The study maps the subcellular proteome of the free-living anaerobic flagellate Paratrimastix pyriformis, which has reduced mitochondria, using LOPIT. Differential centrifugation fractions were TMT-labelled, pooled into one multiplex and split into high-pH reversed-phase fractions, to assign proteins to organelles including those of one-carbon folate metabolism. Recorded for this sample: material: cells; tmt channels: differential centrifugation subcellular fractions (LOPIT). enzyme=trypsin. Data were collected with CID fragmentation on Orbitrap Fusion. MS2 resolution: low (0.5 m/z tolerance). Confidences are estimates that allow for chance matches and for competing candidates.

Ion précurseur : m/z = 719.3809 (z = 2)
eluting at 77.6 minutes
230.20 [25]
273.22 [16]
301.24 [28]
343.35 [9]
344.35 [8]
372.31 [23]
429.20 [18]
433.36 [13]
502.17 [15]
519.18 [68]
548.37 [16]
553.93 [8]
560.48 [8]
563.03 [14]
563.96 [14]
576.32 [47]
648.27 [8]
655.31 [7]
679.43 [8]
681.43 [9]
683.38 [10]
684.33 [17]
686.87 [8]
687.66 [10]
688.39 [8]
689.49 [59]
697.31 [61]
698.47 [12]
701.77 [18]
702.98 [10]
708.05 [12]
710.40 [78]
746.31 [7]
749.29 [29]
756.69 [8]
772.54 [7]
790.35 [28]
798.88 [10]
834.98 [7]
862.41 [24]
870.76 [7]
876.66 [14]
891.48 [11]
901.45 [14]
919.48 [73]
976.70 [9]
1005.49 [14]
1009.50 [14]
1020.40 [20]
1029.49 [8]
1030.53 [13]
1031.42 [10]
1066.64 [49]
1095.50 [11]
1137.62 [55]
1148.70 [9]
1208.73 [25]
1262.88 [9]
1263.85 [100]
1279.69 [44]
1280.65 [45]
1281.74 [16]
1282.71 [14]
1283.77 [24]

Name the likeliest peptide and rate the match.
[+229.1629]-AAGFLTETQDR
Match probability: 0.99
Runners-up: n/a

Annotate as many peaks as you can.
273.22 a(1); 301.24 b(1); 372.31 b(2); 429.20 b(3); 502.17 y(4)-NH3; 519.18 y(4); 548.37 a(4); 560.48 y(10)-H2O²⁺; 576.32 b(4); 648.27 y(5); 689.49 b(5); 710.40 precursor-H2O²⁺; 749.29 y(6); 772.54 b(6)-H2O; 790.35 b(6); 862.41 y(7); 901.45 b(7)-H2O; 919.48 b(7); 1009.50 y(8); 1020.40 b(8); 1066.64 y(9); 1137.62 y(10); 1148.70 b(9); 1263.85 b(10)

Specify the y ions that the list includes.
y4, y5, y6, y7, y8, y9 and y10.

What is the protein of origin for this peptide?
DNA double-strand break repair Rad50 ATPase (PAPYR_5885, A0ABQ8UKV2), residues 2799 to 2809.

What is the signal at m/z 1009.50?
m/z 1009.50 = y(8); the last 8 residues (FLTETQDR), charge 1+.